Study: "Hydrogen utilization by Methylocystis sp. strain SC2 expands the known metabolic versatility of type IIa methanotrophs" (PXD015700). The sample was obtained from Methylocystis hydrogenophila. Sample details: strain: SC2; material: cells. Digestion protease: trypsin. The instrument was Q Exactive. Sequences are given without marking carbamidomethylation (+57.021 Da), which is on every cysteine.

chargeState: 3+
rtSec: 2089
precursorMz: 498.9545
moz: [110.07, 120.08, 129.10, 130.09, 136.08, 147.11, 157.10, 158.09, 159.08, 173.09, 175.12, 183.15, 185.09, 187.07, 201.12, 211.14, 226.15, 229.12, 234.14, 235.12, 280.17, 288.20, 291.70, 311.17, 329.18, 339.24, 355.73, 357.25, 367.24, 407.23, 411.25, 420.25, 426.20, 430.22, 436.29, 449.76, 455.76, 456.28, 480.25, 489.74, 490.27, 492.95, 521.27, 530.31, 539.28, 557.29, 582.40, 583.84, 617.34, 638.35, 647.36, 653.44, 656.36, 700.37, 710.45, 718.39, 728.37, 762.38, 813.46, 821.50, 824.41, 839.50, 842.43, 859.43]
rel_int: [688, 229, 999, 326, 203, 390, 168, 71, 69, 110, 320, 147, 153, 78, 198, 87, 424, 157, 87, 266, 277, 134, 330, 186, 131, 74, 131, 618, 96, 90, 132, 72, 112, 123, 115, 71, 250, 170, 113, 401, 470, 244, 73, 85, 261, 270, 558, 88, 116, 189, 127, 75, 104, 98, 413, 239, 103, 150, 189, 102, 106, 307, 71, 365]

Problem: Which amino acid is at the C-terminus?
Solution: K, that is, lysine.

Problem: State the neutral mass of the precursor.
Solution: With 1.00728 as the proton mass, (m/z − 1.00728) × 3 = 1493.842 Da.

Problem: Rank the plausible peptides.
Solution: EAKDLVEGAPKPIK, near certain, 99%

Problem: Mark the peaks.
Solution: y1-H2O at 129.10, y1-NH3 at 130.09, y1 at 147.11, a2 at 173.09, y5++ at 291.70, b3-H2O at 311.17, b3 at 329.18, y3-H2O at 339.24, y7++ at 355.73, y3 at 357.25, y8-H2O++ at 411.25, y8++ at 420.25, b4-H2O at 426.20, internal PKPI at 436.29, internal KDLV at 456.28, precursor-H2O+++ at 492.95, b5-H2O at 539.28, b5 at 557.29, y5 at 582.40, y11++ at 583.84, b6-H2O at 638.35, y6 at 653.44, b6 at 656.36, y7 at 710.45, b8-H2O at 824.41, y8 at 839.50, b8 at 842.43

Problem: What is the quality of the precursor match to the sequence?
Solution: Theory gives m/z 498.9557; the error is then -2.5 ppm.

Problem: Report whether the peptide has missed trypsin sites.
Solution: Missed sites: 1, after K3.

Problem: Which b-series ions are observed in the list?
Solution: b3, b5, b6 and b8.